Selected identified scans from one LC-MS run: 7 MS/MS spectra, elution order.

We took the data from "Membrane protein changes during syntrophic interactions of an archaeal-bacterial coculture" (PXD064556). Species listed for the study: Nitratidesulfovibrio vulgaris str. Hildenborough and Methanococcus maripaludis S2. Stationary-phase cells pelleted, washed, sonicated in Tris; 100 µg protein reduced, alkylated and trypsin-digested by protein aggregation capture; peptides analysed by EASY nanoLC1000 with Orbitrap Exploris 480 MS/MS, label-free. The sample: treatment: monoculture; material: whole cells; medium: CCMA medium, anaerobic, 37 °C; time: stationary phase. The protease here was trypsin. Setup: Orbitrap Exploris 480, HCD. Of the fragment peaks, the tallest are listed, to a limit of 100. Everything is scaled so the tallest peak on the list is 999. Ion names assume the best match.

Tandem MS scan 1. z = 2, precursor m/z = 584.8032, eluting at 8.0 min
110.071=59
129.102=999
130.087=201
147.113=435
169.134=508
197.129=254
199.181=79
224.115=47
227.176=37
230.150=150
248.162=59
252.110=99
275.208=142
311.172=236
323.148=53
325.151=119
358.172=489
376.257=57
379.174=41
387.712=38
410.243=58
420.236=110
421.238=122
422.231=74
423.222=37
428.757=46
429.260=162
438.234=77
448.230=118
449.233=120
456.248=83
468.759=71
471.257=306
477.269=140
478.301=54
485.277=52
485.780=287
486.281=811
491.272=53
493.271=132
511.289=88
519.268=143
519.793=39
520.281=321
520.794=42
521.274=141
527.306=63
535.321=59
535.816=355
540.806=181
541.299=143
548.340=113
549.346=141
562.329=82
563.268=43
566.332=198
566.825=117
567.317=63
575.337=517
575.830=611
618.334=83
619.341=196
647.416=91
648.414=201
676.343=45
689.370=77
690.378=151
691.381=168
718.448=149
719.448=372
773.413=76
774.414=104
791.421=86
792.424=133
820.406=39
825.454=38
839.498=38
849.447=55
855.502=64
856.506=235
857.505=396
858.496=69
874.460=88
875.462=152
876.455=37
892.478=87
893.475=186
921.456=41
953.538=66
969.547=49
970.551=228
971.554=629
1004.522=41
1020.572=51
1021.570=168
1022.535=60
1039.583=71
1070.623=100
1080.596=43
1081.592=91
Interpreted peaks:
- 129.102: y1-H2O+
- 147.113: y1+
- 130.087: y1-NH3+
- 230.150: y2-H2O+
- 493.271: y5+
- 248.162: y2+
- 849.447: y8+
- 676.343: b5+
- 563.268: b4+
- 921.456: b8+
- 820.406: b7+
Sequence: YRNEIGSTTK 0.90
Organism: Methanococcus maripaludis
Neutral mass: 1167.592 Da
Stretches of unproven order: Y1-R2, N3-E4, G6-S7

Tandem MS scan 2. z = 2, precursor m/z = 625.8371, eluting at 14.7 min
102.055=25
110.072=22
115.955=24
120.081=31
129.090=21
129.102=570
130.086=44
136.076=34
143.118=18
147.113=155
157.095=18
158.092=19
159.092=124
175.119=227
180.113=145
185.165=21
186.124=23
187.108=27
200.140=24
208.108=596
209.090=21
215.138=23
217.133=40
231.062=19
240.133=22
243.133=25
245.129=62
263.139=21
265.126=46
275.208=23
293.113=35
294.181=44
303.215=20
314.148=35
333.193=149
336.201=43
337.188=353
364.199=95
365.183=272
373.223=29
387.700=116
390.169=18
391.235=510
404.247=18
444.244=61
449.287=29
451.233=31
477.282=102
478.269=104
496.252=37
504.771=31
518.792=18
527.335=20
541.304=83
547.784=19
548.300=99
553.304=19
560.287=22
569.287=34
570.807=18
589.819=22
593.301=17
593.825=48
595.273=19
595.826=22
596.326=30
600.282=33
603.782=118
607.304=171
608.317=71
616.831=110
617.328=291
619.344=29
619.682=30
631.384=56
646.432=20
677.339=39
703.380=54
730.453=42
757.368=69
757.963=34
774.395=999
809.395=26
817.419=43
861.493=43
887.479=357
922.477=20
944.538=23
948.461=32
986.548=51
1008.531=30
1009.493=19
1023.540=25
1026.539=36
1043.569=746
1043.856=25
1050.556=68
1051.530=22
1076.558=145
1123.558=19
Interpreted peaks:
- 129.102: y1-H2O+
- 617.328: precursor-NH3++
- 147.113: y1+
- 616.831: precursor-H2O++
- 631.384: y5+
- 130.086: y1-NH3+
- 861.493: y7+
- 730.453: y6+
- 496.252: y8-NH3++
- 569.287: y9++
- 948.461: b8+
- 504.771: y8++
- 1008.531: y8+
- 102.055: Imm-E
- 243.133: b2+
- 215.138: a2+
- 944.538: y8-CH4SO+
- 560.287: y9-H2O++
- 303.215: y2+
- 390.169: b3+
Sequence: IEM[Oxidation]MVTNLRK 0.90
Organism: Methanococcus maripaludis
Neutral mass: 1249.660 Da
Stretches of unproven order: T6-L8

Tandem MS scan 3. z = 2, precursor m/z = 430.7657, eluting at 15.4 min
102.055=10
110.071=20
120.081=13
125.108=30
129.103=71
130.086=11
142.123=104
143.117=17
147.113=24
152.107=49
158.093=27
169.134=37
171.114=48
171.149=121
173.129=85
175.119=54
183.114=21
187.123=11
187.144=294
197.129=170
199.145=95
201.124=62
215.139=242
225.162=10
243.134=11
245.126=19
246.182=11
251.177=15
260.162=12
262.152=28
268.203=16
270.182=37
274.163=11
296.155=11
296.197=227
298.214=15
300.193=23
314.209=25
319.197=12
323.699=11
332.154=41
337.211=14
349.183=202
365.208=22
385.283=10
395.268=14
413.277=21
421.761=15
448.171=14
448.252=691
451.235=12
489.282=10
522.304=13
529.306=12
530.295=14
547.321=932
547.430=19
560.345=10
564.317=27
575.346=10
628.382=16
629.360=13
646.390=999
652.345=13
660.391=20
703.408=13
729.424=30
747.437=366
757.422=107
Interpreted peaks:
- 646.390: y6+
- 547.321: y5+
- 448.252: y4+
- 747.437: y7+
- 187.144: a2+
- 215.139: b2+
- 296.197: b3-H2O+
- 349.183: y3+
- 197.129: b2-H2O+
- 171.149: VV-CO internal
- 199.145: VV internal
- 173.129: TV-CO internal
- 201.124: TV internal
- 175.119: y1+
- 332.154: y3-NH3+
- 729.424: y7-H2O+
- 262.152: y2+
- 158.093: y1-NH3+
- 314.209: b3+
- 300.193: TVV internal
- 413.277: b4+
- 183.114: TV-H2O internal
- 245.126: y2-NH3+
- 628.382: y6-H2O+
- 421.761: precursor-H2O++
- 298.214: VVV internal
- 395.268: b4-H2O+
- 530.295: y5-NH3+
- 629.360: y6-NH3+
- 529.306: y5-H2O+
- 274.163: y5++
- 323.699: y6++
- 385.283: a4+
Sequence: LTVVVSSR 0.99
Organism: Methanococcus maripaludis
Neutral mass: 859.517 Da
Stretches of unproven order: none

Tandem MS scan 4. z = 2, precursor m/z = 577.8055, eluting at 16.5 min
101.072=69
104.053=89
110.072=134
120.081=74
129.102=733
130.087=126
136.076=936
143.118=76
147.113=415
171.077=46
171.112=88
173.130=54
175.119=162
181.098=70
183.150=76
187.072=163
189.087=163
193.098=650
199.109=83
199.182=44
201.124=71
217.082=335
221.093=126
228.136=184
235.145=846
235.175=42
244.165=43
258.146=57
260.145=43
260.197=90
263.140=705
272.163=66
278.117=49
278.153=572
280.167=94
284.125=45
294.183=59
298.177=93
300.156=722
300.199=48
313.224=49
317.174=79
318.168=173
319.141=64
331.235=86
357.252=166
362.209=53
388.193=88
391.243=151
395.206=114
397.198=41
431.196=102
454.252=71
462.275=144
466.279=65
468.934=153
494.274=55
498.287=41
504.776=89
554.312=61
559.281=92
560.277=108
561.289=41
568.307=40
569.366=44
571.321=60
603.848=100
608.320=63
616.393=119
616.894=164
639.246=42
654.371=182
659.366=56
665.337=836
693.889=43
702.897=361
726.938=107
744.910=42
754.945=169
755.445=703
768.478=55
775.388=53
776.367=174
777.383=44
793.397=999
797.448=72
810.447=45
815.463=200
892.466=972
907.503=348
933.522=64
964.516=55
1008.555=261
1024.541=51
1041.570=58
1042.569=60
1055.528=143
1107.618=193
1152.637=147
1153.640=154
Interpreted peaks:
- 793.397: y7+
- 892.466: y8+
- 136.076: Imm-Y
- 235.145: a2+
- 665.337: y6+
- 263.140: b2+
- 776.367: y7-NH3+
- 175.119: y1+
- 1055.528: y9+
- 395.206: y3+
- 101.072: Imm-Q
- 608.320: y5+
- 494.274: y4+
- 362.209: b3+
- 397.198: y7++
Sequence: VYVQGNVGYR 0.99
Organism: Methanococcus maripaludis
Neutral mass: 1153.596 Da
Stretches of unproven order: G8-Y9
Further peaks fit a co-eluting peptide: SEIPTVVTPTKDYKR (3+), giving b2+ 217.082, y3+ 466.279, y6+ 810.447, y7+ 907.503, y8+ 1008.555, y9+ 1107.618

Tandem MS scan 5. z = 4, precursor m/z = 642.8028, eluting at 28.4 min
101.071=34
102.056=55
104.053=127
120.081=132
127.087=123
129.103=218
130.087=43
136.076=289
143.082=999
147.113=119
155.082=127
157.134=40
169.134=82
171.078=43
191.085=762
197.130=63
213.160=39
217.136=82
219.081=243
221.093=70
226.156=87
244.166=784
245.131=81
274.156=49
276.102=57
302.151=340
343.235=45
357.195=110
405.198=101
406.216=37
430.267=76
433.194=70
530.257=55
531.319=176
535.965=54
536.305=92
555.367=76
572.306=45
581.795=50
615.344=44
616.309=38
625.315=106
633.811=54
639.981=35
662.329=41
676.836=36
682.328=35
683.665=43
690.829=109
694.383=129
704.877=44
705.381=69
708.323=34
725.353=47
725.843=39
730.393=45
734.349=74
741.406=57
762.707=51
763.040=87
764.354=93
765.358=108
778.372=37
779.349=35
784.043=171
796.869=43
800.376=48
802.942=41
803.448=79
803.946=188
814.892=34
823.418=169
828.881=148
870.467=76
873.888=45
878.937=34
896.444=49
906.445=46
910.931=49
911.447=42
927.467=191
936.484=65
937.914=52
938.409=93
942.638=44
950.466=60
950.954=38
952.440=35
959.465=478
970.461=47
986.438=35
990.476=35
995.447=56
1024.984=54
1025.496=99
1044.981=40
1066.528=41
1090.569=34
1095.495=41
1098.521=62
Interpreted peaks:
- 244.166: y2+
- 191.085: a2+
- 959.465: y16++
- 302.151: GPF internal
- 136.076: Imm-Y
- 219.081: b2+
- 129.103: y1-H2O+
- 927.467: y16-CH4SO++
- 531.319: y5+
- 784.043: y20+++
- 823.418: y7+
- 120.081: Imm-F
- 694.383: y6+
- 104.053: Imm-M
- 155.082: GP internal
- 127.087: GP-CO internal
- 147.113: y1+
- 690.829: b12++
- 938.409: b16++ 13C
- 764.354: y13++
- 226.156: y2-H2O+
- 217.136: PF-CO internal
- 169.134: VP-CO internal
- 245.131: PF internal
- 430.267: y4+
- 734.349: b13++
- 433.194: MGPF internal
- 197.130: VP internal
- 1098.521: y18++
- 950.466: y16-H2O++
- 276.102: b3+
- 102.056: Imm-E
- 1024.984: y17++
- 937.914: b16++
- 910.931: y15++
- 725.353: b13-H2O++
- 970.461: y8+
- 343.235: y3+
- 683.665: y17+++
- 130.087: y1-NH3+
- 1066.528: y18-CH4SO++
- 725.843: b13-NH3++
- 950.954: y16-NH3++
- 952.440: y8-H2O+
- 639.981: y16+++
- 878.937: y15-CH4SO++
Sequence: SMGPFMPHRLPESMM[Oxidation]EYTSVPK 0.90; or SMGPFMPHRLPESM[Oxidation]MEYTSVPK 0.10
The site of the modification is ambiguous.
Organism: Methanococcus maripaludis
Neutral mass: 2567.182 Da
Stretches of unproven order: S1-M2, H8-R9, L10-E12

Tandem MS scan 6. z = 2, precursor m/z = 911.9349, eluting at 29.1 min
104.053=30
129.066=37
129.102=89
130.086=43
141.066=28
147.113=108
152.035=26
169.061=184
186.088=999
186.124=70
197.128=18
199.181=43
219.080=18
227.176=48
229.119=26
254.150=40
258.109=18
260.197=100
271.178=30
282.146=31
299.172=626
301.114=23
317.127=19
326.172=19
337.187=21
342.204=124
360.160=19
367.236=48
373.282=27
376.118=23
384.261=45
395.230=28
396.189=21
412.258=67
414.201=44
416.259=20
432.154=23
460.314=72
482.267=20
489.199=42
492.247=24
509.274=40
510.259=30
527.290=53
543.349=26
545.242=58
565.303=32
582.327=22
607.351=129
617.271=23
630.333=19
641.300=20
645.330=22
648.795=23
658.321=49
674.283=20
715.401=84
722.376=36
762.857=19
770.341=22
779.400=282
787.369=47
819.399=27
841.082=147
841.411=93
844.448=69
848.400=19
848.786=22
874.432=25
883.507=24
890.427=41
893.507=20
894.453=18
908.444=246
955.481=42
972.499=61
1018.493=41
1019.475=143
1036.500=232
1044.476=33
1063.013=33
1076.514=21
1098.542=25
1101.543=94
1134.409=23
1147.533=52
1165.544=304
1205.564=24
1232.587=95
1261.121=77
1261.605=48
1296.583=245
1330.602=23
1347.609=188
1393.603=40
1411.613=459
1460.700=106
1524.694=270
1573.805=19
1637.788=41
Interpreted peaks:
- 186.088: b2+
- 299.172: b3+
- 1411.613: y12+
- 1165.544: y10+
- 779.400: y7+
- 1524.694: y13+
- 908.444: y8+
- 1296.583: y11+
- 1036.500: y9+
- 1347.609: y12-CH4SO+
- 169.061: b2-NH3+
- 1019.475: y9-NH3+
- 607.351: y5+
- 342.204: ILD internal
- 147.113: y1+
- 1460.700: y13-CH4SO+
- 260.197: y2+
- 1232.587: y11-CH4SO+
- 1101.543: y10-CH4SO+
- 129.102: y1-H2O+
- 715.401: y7-CH4SO+
- 460.314: y4+
- 844.448: y8-CH4SO+
- 412.258: b4+
- 972.499: y9-CH4SO+
- 527.290: b5+
- 1147.533: y10-H2O+
- 658.321: b6+
- 227.176: IL internal
- 787.369: b7+
- 384.261: a4+
- 130.086: y1-NH3+
- 199.181: IL-CO internal
- 890.427: y8-H2O+
- 1018.493: y9-H2O+
- 1637.788: y14+
- 509.274: b5-H2O+
- 1393.603: y12-H2O+
- 722.376: y6+
- 1044.476: b9+
- 282.146: b3-NH3+
- 510.259: b5-NH3+
- 271.178: a3+
- 104.053: Imm-M
- 395.230: b4-NH3+
- 819.399: y14++
- 373.282: y3+
- 543.349: y5-CH4SO+
- 229.119: LD internal
- 376.118: DME internal
- 648.795: y11++
- 770.341: b7-NH3+
- 641.300: b6-NH3+
- 360.160: LDM internal
- 630.333: a6+
- 762.857: y13++
- 258.109: EQ internal
Sequence: GQILDMEQEGDM[Oxidation]SIIK 0.99
Organism: Methanococcus maripaludis
Neutral mass: 1821.855 Da
Stretches of unproven order: G1-Q2
Further peaks fit a co-eluting peptide: NVPVEAGKEYEVTIEDMGKGGDGIAR (3+), giving y4+ 416.259, y7+ 645.330, y11+ 1076.514, y12+ 1205.564

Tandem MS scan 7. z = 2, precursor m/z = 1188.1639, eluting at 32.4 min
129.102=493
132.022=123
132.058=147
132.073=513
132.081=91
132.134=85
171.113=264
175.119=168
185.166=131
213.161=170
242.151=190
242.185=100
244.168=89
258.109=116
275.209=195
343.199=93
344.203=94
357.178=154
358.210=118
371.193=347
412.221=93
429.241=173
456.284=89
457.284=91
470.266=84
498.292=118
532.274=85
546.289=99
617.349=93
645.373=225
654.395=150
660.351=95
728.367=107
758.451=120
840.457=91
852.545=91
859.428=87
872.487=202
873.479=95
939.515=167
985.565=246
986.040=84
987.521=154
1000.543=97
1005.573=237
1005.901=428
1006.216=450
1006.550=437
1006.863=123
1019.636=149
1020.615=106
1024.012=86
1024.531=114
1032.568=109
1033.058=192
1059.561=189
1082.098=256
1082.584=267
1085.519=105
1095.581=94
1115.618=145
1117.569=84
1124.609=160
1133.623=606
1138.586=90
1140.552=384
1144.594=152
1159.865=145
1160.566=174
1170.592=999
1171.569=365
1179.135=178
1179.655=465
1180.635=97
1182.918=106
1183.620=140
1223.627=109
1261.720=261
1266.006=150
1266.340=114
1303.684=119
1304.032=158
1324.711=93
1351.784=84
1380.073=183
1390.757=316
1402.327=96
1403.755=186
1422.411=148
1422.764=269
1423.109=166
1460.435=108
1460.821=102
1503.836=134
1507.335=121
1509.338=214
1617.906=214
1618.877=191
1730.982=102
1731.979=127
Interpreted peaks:
- 1133.623: y9+
- 129.102: y1-H2O+
- 1179.655: precursor-NH3++
- 371.193: EQL internal
- 1390.757: y11+
- 1261.720: y10+
- 1082.098: y18++
- 985.565: b9+
- 645.373: b6+
- 1617.906: y13+
- 872.487: b8+
- 275.209: y2+
- 213.161: b2+
- 939.515: y15++
- 357.178: NIE internal
- 1115.618: y9-H2O+
- 1503.836: y12+
- 185.166: a2+
- 1731.979: y14+ 13C
- 758.451: b7+
- 498.292: b5+
- 1032.568: y17++
- 1730.982: y14+
- 470.266: LNIE internal
Sequence: IVVGEFLNIEKPEYVEQLKK 0.99
Organism: Methanococcus maripaludis
Neutral mass: 2374.313 Da
Stretches of unproven order: I1-V2, G4-E5, P12-L18